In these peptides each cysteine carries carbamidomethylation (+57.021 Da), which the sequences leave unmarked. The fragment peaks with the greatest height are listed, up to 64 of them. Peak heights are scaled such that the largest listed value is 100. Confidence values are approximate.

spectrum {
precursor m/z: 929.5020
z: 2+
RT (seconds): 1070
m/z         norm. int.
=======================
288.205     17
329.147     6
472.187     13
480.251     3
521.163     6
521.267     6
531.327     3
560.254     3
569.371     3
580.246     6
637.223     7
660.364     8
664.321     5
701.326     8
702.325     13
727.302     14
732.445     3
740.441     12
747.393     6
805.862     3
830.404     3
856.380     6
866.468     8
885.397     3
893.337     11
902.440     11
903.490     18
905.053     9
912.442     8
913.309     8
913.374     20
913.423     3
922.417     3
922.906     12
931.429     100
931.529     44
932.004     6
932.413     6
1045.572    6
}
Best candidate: KLQQQIESGVSEKDIR
Estimated probability: 0.90
PTMs: none
Chemical formula: C78H136N24O28
Theoretical neutral mass: 1856.9956 Da
Precursor mass error: -3.3 ppm
Share of listed intensity explained: 12%
Cleavages seen: 5 of 15
Assignments: y2 288.205, y4 531.327, y5 660.364, y6 747.393, y8 903.490

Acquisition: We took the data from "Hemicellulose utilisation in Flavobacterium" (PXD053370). Sample origin: Flavobacterium sp. F52. The sample: strain: DSM2064 (UW101); material: whole cells; medium: minimal A medium with glucose. The digest was prepared with trypsin. The measurements were made on Orbitrap Fusion.